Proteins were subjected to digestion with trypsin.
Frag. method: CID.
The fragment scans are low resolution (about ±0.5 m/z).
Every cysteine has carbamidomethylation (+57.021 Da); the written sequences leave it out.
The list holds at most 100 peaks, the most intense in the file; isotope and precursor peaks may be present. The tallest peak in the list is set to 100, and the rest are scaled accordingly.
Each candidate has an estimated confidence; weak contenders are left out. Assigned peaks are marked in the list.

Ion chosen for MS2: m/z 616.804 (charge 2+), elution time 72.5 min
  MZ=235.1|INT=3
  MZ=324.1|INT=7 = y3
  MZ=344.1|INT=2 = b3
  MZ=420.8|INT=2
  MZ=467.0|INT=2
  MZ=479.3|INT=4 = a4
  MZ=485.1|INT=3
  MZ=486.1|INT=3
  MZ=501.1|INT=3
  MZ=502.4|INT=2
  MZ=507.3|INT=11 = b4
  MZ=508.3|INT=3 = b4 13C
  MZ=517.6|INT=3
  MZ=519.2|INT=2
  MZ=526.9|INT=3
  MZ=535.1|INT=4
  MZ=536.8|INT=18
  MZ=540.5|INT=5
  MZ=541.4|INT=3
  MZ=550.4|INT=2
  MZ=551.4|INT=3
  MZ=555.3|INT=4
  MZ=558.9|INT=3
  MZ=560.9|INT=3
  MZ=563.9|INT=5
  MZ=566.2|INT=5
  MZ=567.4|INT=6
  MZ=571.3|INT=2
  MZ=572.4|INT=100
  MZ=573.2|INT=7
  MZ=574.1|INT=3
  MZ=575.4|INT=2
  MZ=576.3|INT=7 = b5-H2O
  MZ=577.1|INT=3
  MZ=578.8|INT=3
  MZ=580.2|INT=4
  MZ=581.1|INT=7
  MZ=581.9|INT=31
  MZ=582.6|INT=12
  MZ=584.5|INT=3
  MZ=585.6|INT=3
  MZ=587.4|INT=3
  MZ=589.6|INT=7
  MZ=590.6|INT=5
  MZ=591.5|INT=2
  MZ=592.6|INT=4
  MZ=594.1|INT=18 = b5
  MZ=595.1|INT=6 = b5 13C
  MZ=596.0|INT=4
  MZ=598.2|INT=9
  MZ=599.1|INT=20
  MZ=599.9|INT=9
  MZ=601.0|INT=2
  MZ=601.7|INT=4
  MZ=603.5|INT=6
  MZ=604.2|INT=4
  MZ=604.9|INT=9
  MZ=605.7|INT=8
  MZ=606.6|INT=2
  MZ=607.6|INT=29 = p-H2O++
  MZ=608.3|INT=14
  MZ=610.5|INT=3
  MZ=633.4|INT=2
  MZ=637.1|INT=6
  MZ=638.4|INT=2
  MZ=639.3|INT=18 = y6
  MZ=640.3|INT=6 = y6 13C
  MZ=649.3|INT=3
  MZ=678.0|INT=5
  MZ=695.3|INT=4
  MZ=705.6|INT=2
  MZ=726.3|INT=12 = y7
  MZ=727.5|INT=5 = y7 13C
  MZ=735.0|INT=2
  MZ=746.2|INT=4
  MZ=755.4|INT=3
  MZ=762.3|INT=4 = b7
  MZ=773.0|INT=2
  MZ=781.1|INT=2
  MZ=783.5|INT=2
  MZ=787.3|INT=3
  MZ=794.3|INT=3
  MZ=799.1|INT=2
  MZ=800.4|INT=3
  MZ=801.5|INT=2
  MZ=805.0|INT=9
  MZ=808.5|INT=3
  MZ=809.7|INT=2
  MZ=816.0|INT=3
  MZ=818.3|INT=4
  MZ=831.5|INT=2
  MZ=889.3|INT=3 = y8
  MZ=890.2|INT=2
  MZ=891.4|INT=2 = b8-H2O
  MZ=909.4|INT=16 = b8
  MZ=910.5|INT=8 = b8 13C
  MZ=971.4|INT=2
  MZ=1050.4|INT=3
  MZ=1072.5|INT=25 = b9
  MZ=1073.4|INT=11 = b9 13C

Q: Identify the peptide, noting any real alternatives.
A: IVMYSPAFYAA
Confidence: almost certain, 99%

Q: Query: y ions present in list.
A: y3, y6, y7 and y8.